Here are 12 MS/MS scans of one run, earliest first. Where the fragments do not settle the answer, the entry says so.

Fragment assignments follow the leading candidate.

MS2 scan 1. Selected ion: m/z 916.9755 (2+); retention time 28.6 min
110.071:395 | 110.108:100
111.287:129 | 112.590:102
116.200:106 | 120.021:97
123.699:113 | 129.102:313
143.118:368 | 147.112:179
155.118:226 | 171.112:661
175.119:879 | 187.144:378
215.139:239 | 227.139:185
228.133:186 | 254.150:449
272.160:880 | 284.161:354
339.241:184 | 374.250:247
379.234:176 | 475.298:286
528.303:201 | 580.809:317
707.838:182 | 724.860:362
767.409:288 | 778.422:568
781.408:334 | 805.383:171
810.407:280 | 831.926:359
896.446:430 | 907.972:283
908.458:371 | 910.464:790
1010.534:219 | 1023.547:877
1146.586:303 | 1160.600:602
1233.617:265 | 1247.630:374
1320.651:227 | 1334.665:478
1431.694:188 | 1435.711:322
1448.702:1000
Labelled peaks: 110.071 = imm(H), 143.118 = a2, 171.112 = b2, 175.119 = y1, 187.144 = internal IT-CO, 215.139 = internal IT, 228.133 = internal IN, 254.150 = b3-H2O, 272.160 = b3, 374.250 = y3, 475.298 = y4, 580.809 = y9²⁺, 724.860 = y12²⁺, 767.409 = y6, 781.408 = y13²⁺, 810.407 = b8, 831.926 = y14²⁺, 907.972 = p-H2O²⁺, 908.458 = p-NH3²⁺, 910.464 = y7, 1023.547 = y8, 1160.600 = y9, 1247.630 = y10, 1334.665 = y11, 1431.694 = y12-NH3, 1448.702 = y12
Putative peptide: GITINSSHIE[+14.0157]YETAKR [fair] / GITINSSHIEYE[+14.0157]TAKR [speculative]
These differ only in where the modification sits.
Protein: Elongation factor Tu (tuf, A0A2A6EK37)

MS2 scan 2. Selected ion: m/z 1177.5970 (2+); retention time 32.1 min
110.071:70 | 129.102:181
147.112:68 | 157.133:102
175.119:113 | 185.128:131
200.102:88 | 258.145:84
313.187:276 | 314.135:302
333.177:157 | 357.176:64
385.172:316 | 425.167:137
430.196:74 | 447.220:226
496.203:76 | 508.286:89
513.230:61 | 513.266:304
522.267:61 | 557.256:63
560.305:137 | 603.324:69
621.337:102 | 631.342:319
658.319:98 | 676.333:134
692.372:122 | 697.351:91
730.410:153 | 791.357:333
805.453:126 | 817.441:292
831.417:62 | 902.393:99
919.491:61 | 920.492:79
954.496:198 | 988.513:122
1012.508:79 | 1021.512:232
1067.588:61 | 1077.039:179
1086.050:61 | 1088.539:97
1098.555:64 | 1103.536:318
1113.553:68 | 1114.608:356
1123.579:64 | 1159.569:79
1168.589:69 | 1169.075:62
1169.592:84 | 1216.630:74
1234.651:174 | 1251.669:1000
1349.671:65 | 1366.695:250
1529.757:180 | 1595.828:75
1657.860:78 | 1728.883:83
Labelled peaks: no ion series assigned
Putative peptide: not identified

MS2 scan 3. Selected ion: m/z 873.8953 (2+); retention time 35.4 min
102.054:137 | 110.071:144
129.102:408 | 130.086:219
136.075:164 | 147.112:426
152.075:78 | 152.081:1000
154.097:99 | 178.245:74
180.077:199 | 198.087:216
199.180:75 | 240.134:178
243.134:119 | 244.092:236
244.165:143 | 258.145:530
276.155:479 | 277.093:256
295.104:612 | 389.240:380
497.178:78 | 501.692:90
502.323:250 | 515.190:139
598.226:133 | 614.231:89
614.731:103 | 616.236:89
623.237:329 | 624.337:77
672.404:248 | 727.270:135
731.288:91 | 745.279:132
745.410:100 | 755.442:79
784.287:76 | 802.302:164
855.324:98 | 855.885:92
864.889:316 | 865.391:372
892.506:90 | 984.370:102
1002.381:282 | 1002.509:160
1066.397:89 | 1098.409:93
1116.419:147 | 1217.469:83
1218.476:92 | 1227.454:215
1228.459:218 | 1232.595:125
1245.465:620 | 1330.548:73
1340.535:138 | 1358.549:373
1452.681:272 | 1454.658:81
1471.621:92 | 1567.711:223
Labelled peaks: 102.054 = imm(E), 110.071 = imm(H), 129.102 = y1-H2O, 130.086 = y1-NH3, 136.075 = imm(Y), 147.112 = y1, 243.134 = internal EL, 244.092 = internal EN, 258.145 = y2-H2O, 276.155 = y2, 389.240 = y3, 497.178 = b4-H2O, 501.692 = b9²⁺, 502.323 = y4, 515.190 = b4, 598.226 = b5-H2O, 614.231 = b11-H2O²⁺, 614.731 = b11-NH3²⁺, 616.236 = b5, 623.237 = b11²⁺, 727.270 = b6-H2O, 745.279 = b6, 745.410 = y6, 784.287 = b7-H2O, 802.302 = b7, 855.324 = b8-H2O, 864.889 = p-H2O²⁺, 865.391 = p-NH3²⁺, 984.370 = b9-H2O, 1002.381 = b9, 1002.509 = y9, 1098.409 = b10-H2O, 1116.419 = b10, 1217.469 = a11, 1218.476 = a11 isotope, 1227.454 = b11-H2O, 1228.459 = b11-NH3, 1232.595 = y11, 1245.465 = b11, 1330.548 = a12, 1340.535 = b12-H2O, 1358.549 = b12, 1452.681 = y13, 1471.621 = b13
Putative peptide: [+43.0058]-HNGYTEGAENELIEK [good]
Modified residues: carbamylation on the N-terminus; Share of listed intensity explained: 69%

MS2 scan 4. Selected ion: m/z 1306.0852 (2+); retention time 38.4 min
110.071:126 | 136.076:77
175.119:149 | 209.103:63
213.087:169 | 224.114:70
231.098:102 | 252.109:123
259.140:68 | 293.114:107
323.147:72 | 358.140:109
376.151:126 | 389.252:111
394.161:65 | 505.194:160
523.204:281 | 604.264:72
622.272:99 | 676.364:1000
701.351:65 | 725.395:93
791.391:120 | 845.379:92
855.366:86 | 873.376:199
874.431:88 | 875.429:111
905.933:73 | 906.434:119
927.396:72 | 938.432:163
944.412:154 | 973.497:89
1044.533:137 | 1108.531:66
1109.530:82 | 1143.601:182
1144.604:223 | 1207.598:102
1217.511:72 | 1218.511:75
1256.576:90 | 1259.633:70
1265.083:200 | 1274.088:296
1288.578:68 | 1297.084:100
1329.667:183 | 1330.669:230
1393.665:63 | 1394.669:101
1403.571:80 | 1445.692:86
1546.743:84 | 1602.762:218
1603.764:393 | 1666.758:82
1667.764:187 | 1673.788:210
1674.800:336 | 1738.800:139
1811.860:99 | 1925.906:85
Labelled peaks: no ion series assigned
Putative peptide: no confident match

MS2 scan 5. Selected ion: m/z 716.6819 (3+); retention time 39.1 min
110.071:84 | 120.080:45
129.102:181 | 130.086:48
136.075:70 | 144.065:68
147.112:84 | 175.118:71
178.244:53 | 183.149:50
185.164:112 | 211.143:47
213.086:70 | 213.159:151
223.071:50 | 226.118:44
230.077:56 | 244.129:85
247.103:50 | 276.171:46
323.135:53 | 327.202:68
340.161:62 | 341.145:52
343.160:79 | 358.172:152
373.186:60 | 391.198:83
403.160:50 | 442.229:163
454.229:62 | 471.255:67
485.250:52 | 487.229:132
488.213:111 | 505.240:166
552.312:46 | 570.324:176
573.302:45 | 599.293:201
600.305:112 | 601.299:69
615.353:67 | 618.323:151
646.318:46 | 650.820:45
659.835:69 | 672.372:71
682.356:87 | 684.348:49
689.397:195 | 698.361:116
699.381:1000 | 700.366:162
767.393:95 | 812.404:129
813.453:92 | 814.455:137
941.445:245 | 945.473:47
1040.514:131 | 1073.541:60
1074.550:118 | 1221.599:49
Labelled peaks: 110.071 = imm(H), 120.080 = imm(F), 136.075 = imm(Y), 144.065 = a1, 175.118 = y1, 343.160 = internal VEN, 442.229 = internal VENV, 485.250 = y3, 599.293 = y4, 698.361 = y5, 767.393 = y12²⁺, 812.404 = y6, 941.445 = y7, 945.473 = y15²⁺, 1040.514 = y8
Putative peptide: [+42.0106]-ESNELHDKLVENVNYFR [good]
Modified residues: acetylation on the N-terminus; Share of listed intensity explained: 24%; Protein: 2-amino-3-ketobutyrate coenzyme A ligase (kbl, A0A2G9II59)

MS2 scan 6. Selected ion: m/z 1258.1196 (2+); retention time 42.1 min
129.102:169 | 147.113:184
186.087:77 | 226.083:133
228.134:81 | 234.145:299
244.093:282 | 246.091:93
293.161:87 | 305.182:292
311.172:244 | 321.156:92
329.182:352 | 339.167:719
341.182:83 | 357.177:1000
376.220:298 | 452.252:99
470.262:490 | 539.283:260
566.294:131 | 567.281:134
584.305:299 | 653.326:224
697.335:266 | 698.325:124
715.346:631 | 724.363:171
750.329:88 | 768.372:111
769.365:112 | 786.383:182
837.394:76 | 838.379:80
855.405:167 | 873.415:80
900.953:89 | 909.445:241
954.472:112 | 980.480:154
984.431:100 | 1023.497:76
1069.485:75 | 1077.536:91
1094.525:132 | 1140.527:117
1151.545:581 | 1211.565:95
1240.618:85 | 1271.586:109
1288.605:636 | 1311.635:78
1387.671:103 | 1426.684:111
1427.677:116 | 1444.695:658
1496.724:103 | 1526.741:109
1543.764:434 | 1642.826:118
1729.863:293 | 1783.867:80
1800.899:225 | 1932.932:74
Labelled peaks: 129.102 = y1-H2O, 147.113 = y1, 186.087 = internal NA, 226.083 = b3-H2O, 228.134 = internal IN, 234.145 = y2, 244.093 = b3, 246.091 = internal NM, 305.182 = y3, 329.182 = a4, 339.167 = b4-H2O, 357.177 = b4, 376.220 = y4, 452.252 = b5-H2O, 470.262 = b5, 539.283 = y5, 566.294 = b6-H2O, 567.281 = b6-NH3, 584.305 = b6, 653.326 = y6, 697.335 = b7-H2O, 698.325 = b7-NH3, 715.346 = b7, 724.363 = y7, 786.383 = b8, 855.405 = b9-H2O, 873.415 = b9, 900.953 = y19²⁺, 909.445 = y9, 954.472 = b10-H2O, 980.480 = y10, 1023.497 = y21²⁺, 1094.525 = y11, 1151.545 = y12, 1271.586 = y13-NH3, 1288.605 = y13, 1387.671 = y14, 1426.684 = y15-H2O, 1427.677 = y15-NH3, 1444.695 = y15, 1526.741 = y16-NH3, 1543.764 = y16, 1642.826 = y17, 1729.863 = y18, 1783.867 = y19-NH3, 1800.899 = y19
Putative peptide: [+42.0106]-GGSIINMASVVGVHGNAGQANYAASK [fair]

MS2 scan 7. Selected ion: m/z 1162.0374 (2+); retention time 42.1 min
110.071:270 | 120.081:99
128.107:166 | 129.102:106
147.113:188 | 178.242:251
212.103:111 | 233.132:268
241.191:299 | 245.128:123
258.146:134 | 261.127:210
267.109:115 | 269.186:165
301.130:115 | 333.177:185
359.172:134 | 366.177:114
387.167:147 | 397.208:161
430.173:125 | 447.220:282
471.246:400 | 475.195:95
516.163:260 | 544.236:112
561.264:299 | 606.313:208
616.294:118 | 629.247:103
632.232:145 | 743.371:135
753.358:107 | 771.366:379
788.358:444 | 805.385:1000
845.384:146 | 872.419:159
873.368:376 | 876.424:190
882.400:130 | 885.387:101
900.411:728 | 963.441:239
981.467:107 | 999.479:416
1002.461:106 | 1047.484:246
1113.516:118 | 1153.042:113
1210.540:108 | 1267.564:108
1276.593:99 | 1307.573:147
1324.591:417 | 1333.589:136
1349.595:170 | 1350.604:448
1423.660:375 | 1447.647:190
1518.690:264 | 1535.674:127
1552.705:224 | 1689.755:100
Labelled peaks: 110.071 = imm(H), 120.081 = imm(F), 128.107 = a1, 129.102 = y1-H2O, 147.113 = y1, 241.191 = a2, 245.128 = internal PF, 258.146 = y2-H2O, 267.109 = internal HE, 269.186 = b2, 301.130 = internal YH, 333.177 = y3, 359.172 = internal PFN, 366.177 = internal HEV, 430.173 = internal YHE, 447.220 = y4, 471.246 = b4, 544.236 = y5-NH3, 561.264 = y5, 616.294 = b5-H2O, 743.371 = a6, 753.358 = b6-H2O, 771.366 = b6, 788.358 = y7-NH3, 805.385 = y7, 845.384 = y16²⁺, 872.419 = a7, 876.424 = y8, 882.400 = b7-H2O, 900.411 = b7, 981.467 = b8-H2O, 999.479 = b8, 1047.484 = y10, 1113.516 = b10, 1210.540 = y11, 1267.564 = y12, 1276.593 = b11, 1307.573 = y13-NH3, 1324.591 = y13, 1423.660 = y14, 1447.647 = b13, 1518.690 = b14, 1535.674 = y15-NH3, 1552.705 = y15, 1689.755 = y16
Putative peptide: [+42.0106]-LISDYHEVGGYGNAPFNNGEK [good]
Modified residues: acetylation on the N-terminus; Share of listed intensity explained: 73%; Protein: Hemin-binding protein (CUB97_05925, A0A2M8M9F8)

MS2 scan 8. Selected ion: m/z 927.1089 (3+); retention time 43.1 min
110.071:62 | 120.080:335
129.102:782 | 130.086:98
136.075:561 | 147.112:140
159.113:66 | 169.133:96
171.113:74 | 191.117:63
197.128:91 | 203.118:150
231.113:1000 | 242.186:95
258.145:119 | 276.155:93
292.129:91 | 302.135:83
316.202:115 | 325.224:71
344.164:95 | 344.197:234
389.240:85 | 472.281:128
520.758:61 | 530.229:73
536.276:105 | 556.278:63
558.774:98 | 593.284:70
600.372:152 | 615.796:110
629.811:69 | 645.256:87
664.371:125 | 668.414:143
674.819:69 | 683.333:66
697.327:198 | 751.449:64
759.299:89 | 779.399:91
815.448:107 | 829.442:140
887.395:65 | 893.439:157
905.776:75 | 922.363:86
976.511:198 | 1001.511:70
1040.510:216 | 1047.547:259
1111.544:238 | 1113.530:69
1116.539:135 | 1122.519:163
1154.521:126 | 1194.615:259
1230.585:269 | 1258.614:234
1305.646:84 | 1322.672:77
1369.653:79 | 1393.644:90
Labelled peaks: 120.080 = imm(F), 129.102 = y1-H2O, 130.086 = y1-NH3, 136.075 = imm(Y), 147.112 = y1, 169.133 = internal PV-CO, 171.113 = internal GI, 197.128 = internal PV, 242.186 = internal IK, 258.145 = y2-H2O, 276.155 = y2, 292.129 = internal YQ, 325.224 = internal KPV, 389.240 = y3, 520.758 = y8²⁺, 536.276 = y4, 556.278 = y9²⁺, 558.774 = b10²⁺, 600.372 = y5-CH4SO, 615.796 = b11²⁺, 629.811 = y10²⁺, 664.371 = y5, 697.327 = b12²⁺, 779.399 = y6, 815.448 = b7, 829.442 = y7-CH4SO, 893.439 = y7, 905.776 = p-CH4SO³⁺, 976.511 = y8-CH4SO, 1001.511 = b9, 1040.510 = y8, 1047.547 = y9-CH4SO, 1111.544 = y9, 1113.530 = b19-H2O²⁺, 1116.539 = b10, 1122.519 = b19²⁺, 1194.615 = y10-CH4SO, 1230.585 = b11, 1258.614 = y10, 1322.672 = y11-CH4SO, 1369.653 = y11-NH3, 1393.644 = b12
Putative peptide: [+42.0106]-FGIKPVMGEDNYQFAFNDKM[+15.9949]IEK [good]
Modified residues: acetylation on the N-terminus and oxidation on M20; Share of listed intensity explained: 69%

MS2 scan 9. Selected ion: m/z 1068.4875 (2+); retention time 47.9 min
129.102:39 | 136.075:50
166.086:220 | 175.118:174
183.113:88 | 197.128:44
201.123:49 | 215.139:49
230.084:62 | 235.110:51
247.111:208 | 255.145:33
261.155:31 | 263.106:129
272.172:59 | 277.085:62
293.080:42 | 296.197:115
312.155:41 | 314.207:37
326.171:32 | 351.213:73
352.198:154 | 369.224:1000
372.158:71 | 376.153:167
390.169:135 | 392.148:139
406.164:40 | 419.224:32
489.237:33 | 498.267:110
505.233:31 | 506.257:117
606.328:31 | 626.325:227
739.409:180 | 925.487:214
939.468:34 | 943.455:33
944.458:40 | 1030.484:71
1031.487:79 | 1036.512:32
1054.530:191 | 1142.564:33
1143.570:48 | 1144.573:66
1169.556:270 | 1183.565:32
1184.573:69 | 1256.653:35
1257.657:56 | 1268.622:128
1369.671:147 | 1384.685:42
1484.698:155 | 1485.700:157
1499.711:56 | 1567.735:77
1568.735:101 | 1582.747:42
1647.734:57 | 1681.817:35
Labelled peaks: 175.118 = y1, 183.113 = b2-CH4SO, 201.123 = internal TV, 247.111 = b2, 255.145 = y2-NH3, 272.172 = y2, 277.085 = internal M[+15.9949]E, 312.155 = b3-CH4SO, 351.213 = y3-H2O, 352.198 = y3-NH3, 369.224 = y3, 372.158 = internal M[+15.9949]EL-H2O, 376.153 = b3, 390.169 = internal M[+15.9949]EL, 392.148 = internal LM[+31.9898]D, 406.164 = internal ELM[+31.9898], 489.237 = b4, 498.267 = y4, 626.325 = y5, 739.409 = y6, 925.487 = y7, 1036.512 = y8-H2O, 1054.530 = y8, 1169.556 = y9, 1268.622 = y10, 1369.671 = y11, 1484.698 = y12, 1485.700 = y12 isotope, 1647.734 = y13
Putative peptide: VM[+15.9949]ELM[+31.9898]DTVDEWIQEPPR [good]
Modified residues: oxidation on M2 and dioxidation on M5; Share of listed intensity explained: 68%; Protein: Elongation factor Tu (tuf, A0A2A6EK37)

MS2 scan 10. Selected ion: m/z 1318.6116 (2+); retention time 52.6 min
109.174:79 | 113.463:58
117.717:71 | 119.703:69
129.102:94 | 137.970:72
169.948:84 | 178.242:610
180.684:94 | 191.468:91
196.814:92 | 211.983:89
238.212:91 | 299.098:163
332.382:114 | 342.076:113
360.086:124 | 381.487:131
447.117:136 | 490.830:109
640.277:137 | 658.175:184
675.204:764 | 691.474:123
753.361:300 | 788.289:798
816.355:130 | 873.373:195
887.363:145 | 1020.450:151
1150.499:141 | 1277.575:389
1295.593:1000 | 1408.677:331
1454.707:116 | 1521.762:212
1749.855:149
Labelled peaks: 129.102 = y1-H2O, 342.076 = b3-H2O, 360.086 = b3, 447.117 = b4, 640.277 = y5, 658.175 = b6-NH3, 675.204 = b6, 753.361 = y6, 788.289 = b7, 887.363 = b8, 1277.575 = y11-H2O, 1295.593 = y11, 1408.677 = y12, 1521.762 = y13
Putative peptide: C[+39.9949]SESNNIVEVIIPSDKDLC[+57.0215]GFEK [tentative]

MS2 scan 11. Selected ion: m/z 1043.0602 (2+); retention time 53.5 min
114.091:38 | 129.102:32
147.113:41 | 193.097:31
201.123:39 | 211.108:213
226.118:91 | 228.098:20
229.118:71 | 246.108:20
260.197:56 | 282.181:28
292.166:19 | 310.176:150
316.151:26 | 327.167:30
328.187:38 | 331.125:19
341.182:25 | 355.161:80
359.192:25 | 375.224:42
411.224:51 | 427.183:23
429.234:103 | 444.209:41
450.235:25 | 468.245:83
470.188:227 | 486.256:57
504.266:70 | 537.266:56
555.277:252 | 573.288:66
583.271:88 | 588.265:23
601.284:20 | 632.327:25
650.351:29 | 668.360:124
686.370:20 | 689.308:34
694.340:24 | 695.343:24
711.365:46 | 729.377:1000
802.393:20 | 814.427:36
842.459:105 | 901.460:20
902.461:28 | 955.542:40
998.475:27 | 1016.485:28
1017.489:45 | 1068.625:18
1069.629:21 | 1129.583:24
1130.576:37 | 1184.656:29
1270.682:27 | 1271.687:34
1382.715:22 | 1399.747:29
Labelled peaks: 129.102 = y1-H2O, 147.113 = y1, 228.098 = internal TGS-H2O, 246.108 = internal TGS, 260.197 = y2, 316.151 = internal SDI, 331.125 = internal QSD, 355.161 = internal PQE, 359.192 = internal TGSI, 375.224 = y3, 429.234 = internal SDIL, 444.209 = internal IQSD, 468.245 = internal IPQE, 470.188 = internal PQED, 486.256 = y4-H2O, 504.266 = y4, 583.271 = internal PQEDL, 632.327 = y5, 711.365 = y6-H2O, 729.377 = y6, 842.459 = y7, 902.461 = b9, 955.542 = y8, 1017.489 = b10, 1068.625 = y9, 1069.629 = y9 isotope, 1130.576 = b11, 1270.682 = y11, 1271.687 = y11 isotope
Putative peptide: [+43.0058]-VSVTGSIQSDILIPQEDLK [good]
Modified residues: carbamylation on the N-terminus; Share of listed intensity explained: 58%

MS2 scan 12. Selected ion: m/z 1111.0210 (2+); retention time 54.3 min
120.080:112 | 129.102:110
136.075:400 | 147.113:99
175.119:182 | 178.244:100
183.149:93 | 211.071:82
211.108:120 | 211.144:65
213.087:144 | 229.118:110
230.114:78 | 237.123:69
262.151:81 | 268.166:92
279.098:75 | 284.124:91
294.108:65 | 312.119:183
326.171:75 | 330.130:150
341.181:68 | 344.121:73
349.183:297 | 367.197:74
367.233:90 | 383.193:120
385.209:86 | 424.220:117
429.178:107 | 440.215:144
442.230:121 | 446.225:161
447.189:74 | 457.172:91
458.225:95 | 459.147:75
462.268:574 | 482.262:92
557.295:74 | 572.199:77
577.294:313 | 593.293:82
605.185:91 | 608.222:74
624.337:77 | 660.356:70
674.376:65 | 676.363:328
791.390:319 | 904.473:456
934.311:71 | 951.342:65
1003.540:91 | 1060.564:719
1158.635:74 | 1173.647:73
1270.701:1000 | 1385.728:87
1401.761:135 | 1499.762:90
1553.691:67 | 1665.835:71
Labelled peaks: 136.075 = imm(Y), 175.119 = y1, 183.149 = internal PI-CO, 211.071 = b2-H2O, 211.144 = internal PI, 213.087 = internal DP, 229.118 = internal LD, 262.151 = y2, 268.166 = internal PIG, 279.098 = internal YD, 312.119 = b3-H2O, 326.171 = internal DPI, 330.130 = b3, 344.121 = internal DNN, 349.183 = y3, 367.233 = internal PIGV, 383.193 = internal DPIG, 385.209 = internal GVLD, 440.215 = internal NDPI, 459.147 = internal DNND, 462.268 = y4, 577.294 = y5, 608.222 = b5, 676.363 = y6, 791.390 = y7, 904.473 = y8, 934.311 = b8-NH3, 951.342 = b8, 1003.540 = y9, 1060.564 = y10, 1173.647 = y11, 1270.701 = y12, 1385.728 = y13, 1499.762 = y14
Putative peptide: [+42.0106]-EGTYDNNDPIGVLDVDISSR [fair]

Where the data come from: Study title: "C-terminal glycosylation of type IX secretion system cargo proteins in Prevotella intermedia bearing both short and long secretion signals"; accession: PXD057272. Sample species: Prevotella intermedia ATCC 25611 = DSM 20706. Sample conditions: strain: ATCC 25611; medium: brain-heart infusion and tryptic soy broth with hemin, vitamin K and cysteine; time: 24 h growth. Cleaved with trypsin. Instrument for these spectra: Orbitrap Fusion Lumos.